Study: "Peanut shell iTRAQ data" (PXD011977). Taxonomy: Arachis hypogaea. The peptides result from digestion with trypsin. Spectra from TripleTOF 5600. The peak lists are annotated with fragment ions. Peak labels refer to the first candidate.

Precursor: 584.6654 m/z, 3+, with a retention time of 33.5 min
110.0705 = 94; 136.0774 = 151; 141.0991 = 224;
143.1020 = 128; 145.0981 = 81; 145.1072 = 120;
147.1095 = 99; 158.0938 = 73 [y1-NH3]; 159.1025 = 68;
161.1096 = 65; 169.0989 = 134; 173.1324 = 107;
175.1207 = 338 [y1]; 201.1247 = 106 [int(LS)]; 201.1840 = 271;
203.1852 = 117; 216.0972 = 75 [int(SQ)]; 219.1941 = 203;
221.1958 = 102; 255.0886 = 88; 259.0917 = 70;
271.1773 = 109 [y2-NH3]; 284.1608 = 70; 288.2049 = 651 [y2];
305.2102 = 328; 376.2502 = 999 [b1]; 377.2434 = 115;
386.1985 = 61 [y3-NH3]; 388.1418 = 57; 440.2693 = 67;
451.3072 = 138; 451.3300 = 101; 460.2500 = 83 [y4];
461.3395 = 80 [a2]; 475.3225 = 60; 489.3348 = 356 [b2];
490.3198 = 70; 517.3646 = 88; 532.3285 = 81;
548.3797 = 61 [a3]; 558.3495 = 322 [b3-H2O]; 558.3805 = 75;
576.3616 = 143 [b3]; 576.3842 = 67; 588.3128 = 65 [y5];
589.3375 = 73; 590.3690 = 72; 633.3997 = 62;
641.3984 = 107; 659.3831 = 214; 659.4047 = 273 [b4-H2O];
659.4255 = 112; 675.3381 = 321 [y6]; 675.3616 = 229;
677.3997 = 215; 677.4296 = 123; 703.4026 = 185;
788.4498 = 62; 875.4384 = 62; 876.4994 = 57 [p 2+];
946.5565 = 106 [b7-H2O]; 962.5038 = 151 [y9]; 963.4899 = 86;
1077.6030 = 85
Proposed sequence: [iTRAQ8plex]-ALSTLSSISQGDLR
ID confidence: 99%
Chemical formula: C67[13C]7H130N21[15N]O26 | Mass error: +0.7 ppm | Share of listed intensity explained: 46% | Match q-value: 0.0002 | Measured neutral mass: 1750.974 Da | Residues whose order the peaks leave open: T4-L5, S6-I8, G11-D12